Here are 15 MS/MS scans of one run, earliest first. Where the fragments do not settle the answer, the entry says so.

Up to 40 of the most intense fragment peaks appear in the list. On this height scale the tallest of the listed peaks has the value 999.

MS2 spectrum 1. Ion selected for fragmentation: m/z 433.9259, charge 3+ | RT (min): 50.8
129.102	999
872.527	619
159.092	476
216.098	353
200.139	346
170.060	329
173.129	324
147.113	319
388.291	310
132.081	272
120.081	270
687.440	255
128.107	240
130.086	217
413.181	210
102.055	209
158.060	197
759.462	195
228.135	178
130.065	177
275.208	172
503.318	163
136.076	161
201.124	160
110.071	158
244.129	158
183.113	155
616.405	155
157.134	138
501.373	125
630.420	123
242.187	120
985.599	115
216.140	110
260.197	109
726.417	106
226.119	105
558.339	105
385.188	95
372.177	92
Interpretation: VTNLGQALDKLK
Assignment confidence: very high, 99%
Mass error: +0.1 ppm | Organism: Streptococcus mutans
Fragment matches:
129.102 y1-H2O
130.086 y1-NH3
147.113 y1
173.129 a2
183.113 b2-H2O
201.124 b2
242.187 y2-H2O
260.197 y2
388.291 y3
503.318 y4
616.405 y5
687.440 y6
872.527 y8
985.599 y9

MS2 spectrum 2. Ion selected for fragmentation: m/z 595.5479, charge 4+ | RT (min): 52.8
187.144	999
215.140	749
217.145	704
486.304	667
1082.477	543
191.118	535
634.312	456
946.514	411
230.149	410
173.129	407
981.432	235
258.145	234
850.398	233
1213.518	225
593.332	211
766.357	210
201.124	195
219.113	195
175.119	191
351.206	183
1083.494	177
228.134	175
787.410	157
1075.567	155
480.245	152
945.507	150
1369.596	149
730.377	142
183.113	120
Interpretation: TKLNYDLHQYTSQGHIEGFK
Assignment confidence: high, 90%
Mass error: -1.3 ppm | Organism: Streptococcus mutans
Fragment matches:
230.149 b2
351.206 y3
480.245 y4
593.332 y5
730.377 y6
766.357 y13++
787.410 y7

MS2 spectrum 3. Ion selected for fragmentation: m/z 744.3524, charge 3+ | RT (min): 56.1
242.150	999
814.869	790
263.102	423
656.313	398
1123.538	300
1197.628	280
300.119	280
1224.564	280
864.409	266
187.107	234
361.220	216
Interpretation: AGIFDVTSESTSSGLQNKM[Oxidation]DK
Assignment confidence: high, 90%
Mass error: -3.1 ppm | Organism: Streptococcus mutans
Fragment matches:
242.150 b3
263.102 int(FD)
656.313 y12++
814.869 y15++
864.409 y16++
1123.538 y10

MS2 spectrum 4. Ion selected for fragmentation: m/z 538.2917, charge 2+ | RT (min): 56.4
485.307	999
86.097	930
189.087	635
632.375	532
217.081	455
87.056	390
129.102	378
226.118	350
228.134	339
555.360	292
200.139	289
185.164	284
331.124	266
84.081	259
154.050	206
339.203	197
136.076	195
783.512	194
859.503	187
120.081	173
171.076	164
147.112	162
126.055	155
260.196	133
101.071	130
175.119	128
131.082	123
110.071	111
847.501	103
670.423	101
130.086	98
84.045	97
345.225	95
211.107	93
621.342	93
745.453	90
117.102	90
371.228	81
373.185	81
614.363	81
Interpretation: SENIFPQIK
Assignment confidence: very high, 99%
Mass error: -2.0 ppm | Organism: Streptococcus mutans
Fragment matches:
84.045 E-H2O immonium
84.081 K-NH3 immonium
86.097 L/I immonium
87.056 N immonium
101.071 Q immonium
120.081 F immonium
129.102 y1-H2O
130.086 y1-NH3
147.112 y1
189.087 a2
200.139 int(NI-CO)
217.081 b2
226.118 int(PQ)
228.134 int(NI)
260.196 y2
331.124 b3
339.203 int(PQI)
371.228 y3-NH3
373.185 int(FPQ)
485.307 y4
632.375 y5
745.453 y6
859.503 y7

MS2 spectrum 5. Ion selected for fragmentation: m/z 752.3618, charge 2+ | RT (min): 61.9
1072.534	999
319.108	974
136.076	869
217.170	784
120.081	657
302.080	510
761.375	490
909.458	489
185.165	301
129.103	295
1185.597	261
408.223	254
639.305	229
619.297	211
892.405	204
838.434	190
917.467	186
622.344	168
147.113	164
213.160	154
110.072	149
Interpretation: NGM[Oxidation]IYATDTLNFK
Assignment confidence: very high, 99%
Mass error: +1.0 ppm
Fragment matches:
120.081 F immonium
129.103 y1-H2O
136.076 Y immonium
147.113 y1
302.080 b3-NH3
319.108 b3
408.223 y3
622.344 y5
838.434 y7
909.458 y8
1072.534 y9
1185.597 y10

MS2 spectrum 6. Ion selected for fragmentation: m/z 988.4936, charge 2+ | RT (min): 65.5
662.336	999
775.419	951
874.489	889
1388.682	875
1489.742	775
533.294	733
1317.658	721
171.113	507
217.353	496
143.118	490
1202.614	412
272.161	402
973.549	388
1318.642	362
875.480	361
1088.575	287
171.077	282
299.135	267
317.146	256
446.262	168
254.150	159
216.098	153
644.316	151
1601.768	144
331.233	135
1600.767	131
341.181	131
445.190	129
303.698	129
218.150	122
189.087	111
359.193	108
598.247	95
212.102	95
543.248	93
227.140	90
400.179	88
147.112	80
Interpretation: GITSQTADNDVVIESDLAK
Assignment confidence: very high, 99%
Mass error: -1.0 ppm | Organism: Streptococcus mutans
Fragment matches:
143.118 a2
147.112 y1
171.077 int(TS-H2O)
171.113 b2
189.087 int(TS)
216.098 int(SQ)
218.150 y2
254.150 b3-H2O
272.161 b3
299.135 int(TSQ-H2O)
317.146 int(TSQ)
331.233 y3
341.181 b4-H2O
359.193 b4
445.190 int(IESD)
446.262 y4
533.294 y5
644.316 y6-H2O
662.336 y6
775.419 y7
874.489 y8
973.549 y9
1088.575 y10
1202.614 y11
1317.658 y12
1388.682 y13
1489.742 y14
1600.767 y15-NH3
1601.768 y15-NH3 13C

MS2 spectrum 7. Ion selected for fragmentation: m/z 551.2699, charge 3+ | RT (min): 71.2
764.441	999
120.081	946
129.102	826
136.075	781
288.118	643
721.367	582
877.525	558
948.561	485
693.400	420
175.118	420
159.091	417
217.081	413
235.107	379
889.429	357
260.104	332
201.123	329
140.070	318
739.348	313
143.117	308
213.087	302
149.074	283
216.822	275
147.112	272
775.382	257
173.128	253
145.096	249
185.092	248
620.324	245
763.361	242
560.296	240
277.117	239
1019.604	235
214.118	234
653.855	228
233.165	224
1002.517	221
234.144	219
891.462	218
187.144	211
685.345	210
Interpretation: EFPEDILPNSPTHR
Assignment confidence: very low, 35%
Fragment matches:
120.081 F immonium
175.118 y1
277.117 b2
739.348 b13++

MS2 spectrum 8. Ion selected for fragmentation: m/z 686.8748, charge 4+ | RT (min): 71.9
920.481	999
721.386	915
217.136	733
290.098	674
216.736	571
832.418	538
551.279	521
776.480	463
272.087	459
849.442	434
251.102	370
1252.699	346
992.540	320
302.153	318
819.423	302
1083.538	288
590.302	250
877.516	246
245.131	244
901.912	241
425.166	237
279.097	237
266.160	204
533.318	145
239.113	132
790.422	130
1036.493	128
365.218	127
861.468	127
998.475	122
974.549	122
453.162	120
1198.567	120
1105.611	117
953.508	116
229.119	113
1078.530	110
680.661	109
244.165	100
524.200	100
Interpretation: IMGIYTTDKEQIVFIDTPGIHKPK
Assignment confidence: high, 90%
Mass error: +3.0 ppm | Organism: Streptococcus mutans
Fragment matches:
217.136 a2
244.165 y2
245.131 b2
302.153 b3
533.318 int(PGIHK)
776.480 y7
861.468 y15++
877.516 y8
974.549 y9-H2O
992.540 y9
1252.699 y11
Probable co-eluting peptide: SSDYAQGIADAFK [z=2] - b3 290.098, y3 365.218, b4 453.162, b5 524.200, y5 551.279, y7 721.386, y8 849.442, y9 920.481, y10 1083.538, y11 1198.567

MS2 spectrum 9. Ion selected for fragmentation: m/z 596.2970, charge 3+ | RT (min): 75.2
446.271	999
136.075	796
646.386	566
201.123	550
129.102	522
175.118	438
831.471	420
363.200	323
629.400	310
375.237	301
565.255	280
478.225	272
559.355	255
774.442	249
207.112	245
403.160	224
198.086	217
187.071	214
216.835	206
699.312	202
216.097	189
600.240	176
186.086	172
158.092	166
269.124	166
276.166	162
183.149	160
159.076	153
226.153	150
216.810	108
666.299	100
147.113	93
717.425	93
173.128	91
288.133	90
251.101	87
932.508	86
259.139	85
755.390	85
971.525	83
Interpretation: EGFSFQTGTGGASLAVTR via the M+1 peak
Assignment confidence: high, 90%
Fragment matches:
158.092 y1-NH3
159.076 a2
173.128 int(SL-CO)
175.118 y1
186.086 int(GGA)
187.071 b2
198.086 int(GTG-H2O)
201.123 int(SL)
216.097 int(GTG)
259.139 y2-NH3
276.166 y2
375.237 y3
403.160 b4-H2O
446.271 y4
559.355 y5
646.386 y6
717.425 y7
774.442 y8
831.471 y9
932.508 y10
971.525 y11-H2O

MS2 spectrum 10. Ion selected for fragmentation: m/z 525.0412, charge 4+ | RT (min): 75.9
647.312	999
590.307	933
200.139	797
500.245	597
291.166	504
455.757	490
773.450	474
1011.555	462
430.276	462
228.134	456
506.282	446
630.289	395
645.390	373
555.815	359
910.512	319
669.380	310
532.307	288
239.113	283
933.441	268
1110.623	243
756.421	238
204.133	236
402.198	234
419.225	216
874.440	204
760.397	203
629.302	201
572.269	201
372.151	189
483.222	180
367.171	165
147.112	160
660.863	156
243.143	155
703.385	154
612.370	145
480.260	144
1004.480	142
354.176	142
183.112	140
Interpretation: KNQEFINIVTHQLLQSGK
Assignment confidence: very high, 99%
Mass error: -1.0 ppm | Organism: Streptococcus mutans
Fragment matches:
147.112 y1
200.139 int(IN-CO)
204.133 y2
228.134 int(IN)
239.113 int(TH)
243.143 b2
291.166 y3
354.176 b3-NH3
367.171 int(THQ)
372.151 int(NQE)
402.198 y4-NH3
419.225 y4
455.757 y8++
483.222 b4-NH3
500.245 b4
506.282 y9++
532.307 y5
555.815 y10++
629.302 b5-H2O
630.289 b5-NH3
645.390 y6
647.312 b5
660.863 y12-NH3++
669.380 y12++
756.421 y7-NH3
760.397 b6
773.450 y7
874.440 b7
910.512 y8
1011.555 y9
1110.623 y10
Probable co-eluting peptide: SADANIADDIC[Carbamidomethyl]GVVR [z=3] - y4 430.276, b6 572.269, y5 590.307, y6 703.385, y8 933.441, y9 1004.480

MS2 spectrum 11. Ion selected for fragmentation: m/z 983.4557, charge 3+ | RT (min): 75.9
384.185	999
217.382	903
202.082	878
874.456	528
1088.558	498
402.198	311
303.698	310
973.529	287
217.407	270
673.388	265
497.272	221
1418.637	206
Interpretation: SNVTISAEDDGIQAEDNTDVNSGDIQIK
Assignment confidence: low, 60%
Fragment matches:
202.082 b2
384.185 b4-H2O
402.198 b4
497.272 b5-H2O
673.388 y6
874.456 y8
973.529 y9
1088.558 y10

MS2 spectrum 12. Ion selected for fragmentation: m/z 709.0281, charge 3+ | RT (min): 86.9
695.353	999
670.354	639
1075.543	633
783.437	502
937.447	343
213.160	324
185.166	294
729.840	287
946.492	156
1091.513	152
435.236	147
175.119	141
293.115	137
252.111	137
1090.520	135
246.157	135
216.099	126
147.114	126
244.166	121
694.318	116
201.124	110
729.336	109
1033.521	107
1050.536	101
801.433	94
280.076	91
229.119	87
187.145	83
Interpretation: RGDILDIYEINQPYPYR
Assignment confidence: very high, 99%
Mass error: -0.7 ppm | Organism: Streptococcus mutans
Fragment matches:
175.119 y1
201.124 int(DI-CO)
229.119 int(DI)
293.115 int(YE)
435.236 y3
670.354 b6
695.353 y5
783.437 b7
937.447 y7
946.492 b8
1033.521 y8-NH3
1050.536 y8
1075.543 b9

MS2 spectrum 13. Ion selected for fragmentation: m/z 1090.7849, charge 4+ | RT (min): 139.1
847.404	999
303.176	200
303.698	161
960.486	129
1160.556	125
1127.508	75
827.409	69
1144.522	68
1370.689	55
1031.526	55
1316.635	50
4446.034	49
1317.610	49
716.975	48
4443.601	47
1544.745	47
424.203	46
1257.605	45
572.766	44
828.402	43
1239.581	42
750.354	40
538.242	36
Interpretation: HVFSEQVTDTILDEATVQADLNSHAFFAIEALPGQFDQR
Assignment confidence: high, 90%
Mass error: +0.5 ppm | Organism: Streptococcus mutans
Fragment matches:
303.176 y2
424.203 y7++
572.766 b10++
750.354 y6
827.409 b7
847.404 y7
960.486 y8
1031.526 y9
1127.508 b10-NH3
1144.522 b10
1160.556 y10
1239.581 b11-H2O
1257.605 b11
1317.610 b24-NH3++
1370.689 b12

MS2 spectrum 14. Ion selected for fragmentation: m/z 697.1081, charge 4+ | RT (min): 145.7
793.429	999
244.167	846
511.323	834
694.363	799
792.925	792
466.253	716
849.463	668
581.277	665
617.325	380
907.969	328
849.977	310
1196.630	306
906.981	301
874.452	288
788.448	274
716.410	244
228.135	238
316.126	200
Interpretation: EWINTDLTDLGQIRDWLVNNIEK
Assignment confidence: low, 60%
Fragment matches:
316.126 b2
617.325 y5
792.925 y13++
793.429 y13++ 13C
849.463 y14++
906.981 y15++

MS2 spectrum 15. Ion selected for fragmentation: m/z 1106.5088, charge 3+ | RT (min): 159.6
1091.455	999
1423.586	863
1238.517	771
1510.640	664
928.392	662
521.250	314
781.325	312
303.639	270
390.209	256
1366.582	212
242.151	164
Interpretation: AVAYENAGTIEFLLDEASGQFYFMEMNTR
Assignment confidence: high, 90%
Mass error: -0.3 ppm | Organism: Streptococcus mutans
Fragment matches:
242.151 b3
390.209 y3
521.250 y4
781.325 y6
928.392 y7
1091.455 y8
1238.517 y9
1366.582 y10
1423.586 y11
1510.640 y12

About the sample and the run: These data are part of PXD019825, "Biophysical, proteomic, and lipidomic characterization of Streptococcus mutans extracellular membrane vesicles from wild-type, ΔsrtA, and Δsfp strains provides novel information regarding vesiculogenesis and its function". Biological source: Streptococcus mutans serotype C. Bligh and Dyer protein extraction, trypsin/Lys-C digestion, nanoLC on C18 with a 260 min gradient, Q Exactive HF Orbitrap, label-free, data-dependent acquisition. Sample details: material: cytoplasmic membrane; medium: Terleckyj defined medium; genotype: srtA deletion. Peptides were produced with trypsin as the protease. The instrument was Q Exactive HF.